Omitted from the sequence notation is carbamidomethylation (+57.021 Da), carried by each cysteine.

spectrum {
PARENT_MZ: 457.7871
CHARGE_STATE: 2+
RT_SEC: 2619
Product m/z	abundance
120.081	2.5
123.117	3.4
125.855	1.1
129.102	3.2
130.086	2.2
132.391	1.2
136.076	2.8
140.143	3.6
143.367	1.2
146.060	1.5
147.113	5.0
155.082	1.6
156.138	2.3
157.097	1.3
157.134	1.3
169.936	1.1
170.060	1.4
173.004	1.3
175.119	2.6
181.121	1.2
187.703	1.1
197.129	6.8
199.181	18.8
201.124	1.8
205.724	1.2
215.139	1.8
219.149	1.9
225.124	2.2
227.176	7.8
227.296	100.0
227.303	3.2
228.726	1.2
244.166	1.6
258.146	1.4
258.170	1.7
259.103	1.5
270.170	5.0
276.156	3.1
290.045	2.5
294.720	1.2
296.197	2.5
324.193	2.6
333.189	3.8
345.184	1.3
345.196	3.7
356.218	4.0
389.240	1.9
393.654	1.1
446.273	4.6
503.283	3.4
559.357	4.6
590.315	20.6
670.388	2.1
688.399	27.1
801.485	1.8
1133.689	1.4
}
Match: LIEILASR
How sure: almost certain
Runners-up: none
Calculated monoisotopic mass: 913.5597 Da
Error: -0.0 ppm
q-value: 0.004
Order not shown by the fragments: A6-S7
Peak labels:
| m/z | ion |
|---|---|
| 175.119 | y1 |
| 333.189 | y3 |
| 446.273 | y4 |
| 559.357 | y5 |
| 688.399 | y6 |
| 801.485 | y7 |
| 227.176 | b2 |
| 356.218 | b3 |
| 670.388 | y6-H2O |
| 199.181 | a2 |

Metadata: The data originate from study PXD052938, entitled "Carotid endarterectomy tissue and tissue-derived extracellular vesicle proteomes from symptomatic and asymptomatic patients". Source species: Homo sapiens. Protein digestion was performed with trypsin. Peptides were fragmented with HCD and the spectra were recorded on Orbitrap Exploris 480.